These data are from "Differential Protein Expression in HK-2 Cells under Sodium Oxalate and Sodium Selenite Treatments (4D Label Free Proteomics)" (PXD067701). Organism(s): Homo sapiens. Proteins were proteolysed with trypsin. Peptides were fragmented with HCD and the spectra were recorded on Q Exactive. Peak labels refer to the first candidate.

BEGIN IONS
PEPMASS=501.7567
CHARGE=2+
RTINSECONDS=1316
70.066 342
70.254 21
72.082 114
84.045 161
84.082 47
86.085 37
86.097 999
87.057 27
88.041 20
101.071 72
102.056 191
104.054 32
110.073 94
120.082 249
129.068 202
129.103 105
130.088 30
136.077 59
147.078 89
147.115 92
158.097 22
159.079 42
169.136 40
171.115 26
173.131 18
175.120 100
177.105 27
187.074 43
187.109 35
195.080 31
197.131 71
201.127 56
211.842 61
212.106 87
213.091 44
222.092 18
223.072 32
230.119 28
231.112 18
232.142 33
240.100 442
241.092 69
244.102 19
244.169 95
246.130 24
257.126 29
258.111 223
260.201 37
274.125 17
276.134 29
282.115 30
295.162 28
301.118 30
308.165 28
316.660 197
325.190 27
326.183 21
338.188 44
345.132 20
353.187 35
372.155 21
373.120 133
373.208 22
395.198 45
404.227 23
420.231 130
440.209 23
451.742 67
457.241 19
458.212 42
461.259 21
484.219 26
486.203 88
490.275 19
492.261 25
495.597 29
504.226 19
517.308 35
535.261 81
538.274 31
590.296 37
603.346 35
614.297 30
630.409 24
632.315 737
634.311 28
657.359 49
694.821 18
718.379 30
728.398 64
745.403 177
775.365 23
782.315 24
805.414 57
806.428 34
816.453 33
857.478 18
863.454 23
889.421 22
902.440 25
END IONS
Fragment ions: {"y1 +K": 147.115, "y2 +L": 260.201, "y3 +C[Carbamidomethyl]": 420.231, "y4 +D": 535.261, "y5 +P": 632.315, "y5++": 316.660, "y6 +L": 745.403, "y6++": 373.208, "b2 +EQ": 258.111, "y1-H2O": 129.103, "y1-NH3": 130.088, "y5-H2O": 614.297, "b2-H2O": 240.100, "b3-H2O": 353.187, "a1": 102.056, "a2": 230.119, "int. PD": 213.091, "int. C[Carbamidomethyl]L-CO": 246.130, "int. C[Carbamidomethyl]L": 274.125, "int. PDC[Carbamidomethyl]": 373.120, "imm P": 70.066, "imm E-H2O": 84.045, "imm K-NH3": 84.082, "imm L/I": 86.097, "imm D": 88.041, "imm Q": 101.071}
Assignment: EQLPDC[Carbamidomethyl]LK, probability 99%
Mods: carbamidomethylation on C6 | Elemental formula: C42H71N11O15S | Calculated monoisotopic mass: 1001.4852 Da | Cleavages seen: 6 of 7 | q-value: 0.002 | Taxon: Homo sapiens | Neutral mass: 1001.499 Da